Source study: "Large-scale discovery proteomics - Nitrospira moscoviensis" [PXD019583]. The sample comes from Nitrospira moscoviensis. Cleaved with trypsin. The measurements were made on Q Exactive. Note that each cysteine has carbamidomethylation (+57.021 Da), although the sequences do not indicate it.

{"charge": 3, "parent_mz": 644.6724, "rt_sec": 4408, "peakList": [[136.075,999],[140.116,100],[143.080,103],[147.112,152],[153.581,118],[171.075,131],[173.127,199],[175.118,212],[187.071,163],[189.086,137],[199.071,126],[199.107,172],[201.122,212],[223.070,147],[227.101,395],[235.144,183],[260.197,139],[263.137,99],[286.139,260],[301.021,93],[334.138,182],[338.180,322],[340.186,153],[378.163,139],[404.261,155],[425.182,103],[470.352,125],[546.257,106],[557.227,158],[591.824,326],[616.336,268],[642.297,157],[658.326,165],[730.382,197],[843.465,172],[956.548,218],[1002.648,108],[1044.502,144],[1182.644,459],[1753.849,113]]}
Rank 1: STYVDALPELINPDTKR - 0.99
Mods: none
Chemical formula: C85H138N22O29
Matched intensity: 63%
From protein: DNA polymerase I (polA, A0A0K2GIU7)
Species: Nitrospira moscoviensis
Measured neutral mass: 1930.995 Da
Order taken from the database: S1-T2, Y3-L7, P8-E9, P13-D14, T15-K16
Fragment matches: 136.075 imm. Y, 1182.644 y10, 227.101 internal PE, 591.824 y10^2, 616.336 y5, 286.139 internal VDA, 956.548 y8, 175.118 y1, 730.382 y6, 235.144 internal YV-CO, 334.138 b3-H2O, 843.465 y7, 199.107 internal PE-CO, 187.071 internal DA, 404.261 y3, 340.186 internal LPE, 378.163 internal YVD, 189.086 b2, 171.075 b2-H2O, 263.137 internal YV